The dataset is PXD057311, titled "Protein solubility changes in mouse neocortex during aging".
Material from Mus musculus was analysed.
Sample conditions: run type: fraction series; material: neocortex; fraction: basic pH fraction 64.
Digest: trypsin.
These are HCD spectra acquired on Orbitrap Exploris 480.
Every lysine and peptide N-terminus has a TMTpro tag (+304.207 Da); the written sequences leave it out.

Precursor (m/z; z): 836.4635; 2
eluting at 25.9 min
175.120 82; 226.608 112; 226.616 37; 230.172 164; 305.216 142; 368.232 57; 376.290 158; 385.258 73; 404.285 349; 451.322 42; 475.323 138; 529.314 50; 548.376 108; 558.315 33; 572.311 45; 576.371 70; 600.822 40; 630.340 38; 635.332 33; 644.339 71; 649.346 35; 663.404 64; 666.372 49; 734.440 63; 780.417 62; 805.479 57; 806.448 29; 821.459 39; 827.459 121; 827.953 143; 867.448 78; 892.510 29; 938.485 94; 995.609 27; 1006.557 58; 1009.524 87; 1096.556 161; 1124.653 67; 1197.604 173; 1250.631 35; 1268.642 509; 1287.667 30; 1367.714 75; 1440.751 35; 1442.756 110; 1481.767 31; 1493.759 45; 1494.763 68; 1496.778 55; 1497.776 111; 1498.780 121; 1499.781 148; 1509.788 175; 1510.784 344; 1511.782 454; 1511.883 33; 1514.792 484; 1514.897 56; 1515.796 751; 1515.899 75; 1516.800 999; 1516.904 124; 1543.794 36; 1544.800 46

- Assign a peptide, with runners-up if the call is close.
  VATSAASGGHGSPLR
Chance of being right: 99%
Also possible: n/a

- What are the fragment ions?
  175.120 = y1, 305.216 = tag ion, 368.232 = y3-17, 376.290 = a1, 385.258 = y3, 404.285 = b1, 475.323 = b2, 529.314 = y5, 548.376 = a3, 572.311 = b10^2, 576.371 = b3, 600.822 = b11^2, 635.332 = b12-18^2, 644.339 = b12^2, 649.346 = y6-17, 663.404 = b4, 666.372 = y6, 734.440 = b5, 780.417 = y8, 805.479 = b6, 827.459 = p-18^2, 827.953 = p-17^2, 867.448 = y9, 892.510 = b7, 938.485 = y10, 1006.557 = b9, 1009.524 = y11, 1096.556 = y12, 1197.604 = y13, 1250.631 = y14-18, 1268.642 = y14, 1287.667 = b12

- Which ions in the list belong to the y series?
  y1, y3, y5, y6, y8, y9, y10, y11, y12, y13 and y14.

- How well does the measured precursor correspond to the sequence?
  Error +6.0 ppm vs. calculated m/z 836.4585.

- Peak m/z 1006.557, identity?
  Ion: b9. m/z: 1006.557. Corresponds to the first 9 residues (VATSAASGG), charge 1+.